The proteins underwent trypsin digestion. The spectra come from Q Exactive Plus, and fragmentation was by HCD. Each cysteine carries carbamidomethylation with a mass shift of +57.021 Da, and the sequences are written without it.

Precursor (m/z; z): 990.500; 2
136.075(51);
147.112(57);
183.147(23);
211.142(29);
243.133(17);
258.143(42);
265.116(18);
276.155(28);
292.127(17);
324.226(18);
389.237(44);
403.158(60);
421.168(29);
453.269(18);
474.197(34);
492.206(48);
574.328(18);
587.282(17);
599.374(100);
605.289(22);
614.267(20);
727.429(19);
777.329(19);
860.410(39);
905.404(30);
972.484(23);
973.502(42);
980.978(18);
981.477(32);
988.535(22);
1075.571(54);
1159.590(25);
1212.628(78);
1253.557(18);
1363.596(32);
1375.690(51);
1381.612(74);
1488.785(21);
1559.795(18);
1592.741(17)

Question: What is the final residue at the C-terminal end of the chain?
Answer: That is lysine (K).

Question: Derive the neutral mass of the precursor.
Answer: Mass (neutral) 1978.985 Da, computed as (m/z − 1.00728) × 2.

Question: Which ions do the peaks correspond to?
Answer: 147.112 = y1 | 276.155 = y2 | 389.237 = y3 | 599.374 = y5 | 727.429 = y7 | 988.535 = y9 | 1075.571 = y10 | 1212.628 = y11 | 1375.690 = y12 | 1488.785 = y13 | 1559.795 = y14 | 421.168 = b3 | 492.206 = b4 | 605.289 = b5 | 905.404 = b7 | 1253.557 = b10 | 1381.612 = b12 | 258.143 = y2-H2O | 403.158 = b3-H2O | 474.197 = b4-H2O | 587.282 = b5-H2O | 1363.596 = b12-H2O | 265.116 = a2 | 981.477 = parent-H2O++ | 183.147 = internal-PL-CO | 211.142 = internal-PL | 243.133 = internal-LE | 292.127 = internal-YQ | 324.226 = internal-PLL | 453.269 = internal-PLLE | 136.075 = imm(Y)

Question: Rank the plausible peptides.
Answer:
1. EYQALYHSNFGAPLLEK	99%

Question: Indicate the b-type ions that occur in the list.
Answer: b3, b4, b5, b7, b10 and b12.

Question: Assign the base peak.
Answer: For m/z 599.374, the assignment is y5: the last 5 residues (PLLEK), charge 1+.

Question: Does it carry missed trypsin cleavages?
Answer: Zero missed sites.